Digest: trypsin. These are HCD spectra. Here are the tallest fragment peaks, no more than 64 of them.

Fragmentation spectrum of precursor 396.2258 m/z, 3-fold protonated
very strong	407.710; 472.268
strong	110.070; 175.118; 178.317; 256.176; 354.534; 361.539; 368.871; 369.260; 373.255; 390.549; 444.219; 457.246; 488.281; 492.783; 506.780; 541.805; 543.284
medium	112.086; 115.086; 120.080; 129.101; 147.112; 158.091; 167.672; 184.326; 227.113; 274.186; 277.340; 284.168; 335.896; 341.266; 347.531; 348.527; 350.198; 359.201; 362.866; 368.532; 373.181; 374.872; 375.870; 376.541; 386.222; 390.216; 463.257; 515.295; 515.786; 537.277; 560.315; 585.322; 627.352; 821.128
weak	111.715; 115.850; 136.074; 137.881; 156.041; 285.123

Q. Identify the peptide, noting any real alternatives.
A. SREAVRDVVR
Estimated probability: 0.99

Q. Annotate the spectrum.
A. immonium R-NH3 at 112.086, y1-NH3 at 158.091, y1 at 175.118, b2-NH3 at 227.113, y2-H2O at 256.176, y2 at 274.186, b6^2+ at 350.198, b3 at 373.181, y3 at 373.255, precursor-H2O^3+ at 390.216, precursor-NH3^3+ at 390.549, b7^2+ at 407.710, b4 at 444.219, b8^2+ at 457.246, y8-H2O^2+ at 463.257, y8^2+ at 472.268, y4 at 488.281, b9^2+ at 506.780, a5 at 515.295, y9-NH3^2+ at 541.805, b5 at 543.284, y5-NH3 at 627.352

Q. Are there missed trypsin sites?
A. 2, on the C-terminal side of R2 and R6.

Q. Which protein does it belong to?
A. Eukaryotic translation initiation factor 3 subunit E (FGENESH: predicted gene_5.312, A0A0K3CI66, Rhodotorula toruloides), residues 1087 to 1096 (other genes whose proteins hold it: 1).

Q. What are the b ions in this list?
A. b3, b4, b5, b6, b7, b8 and b9.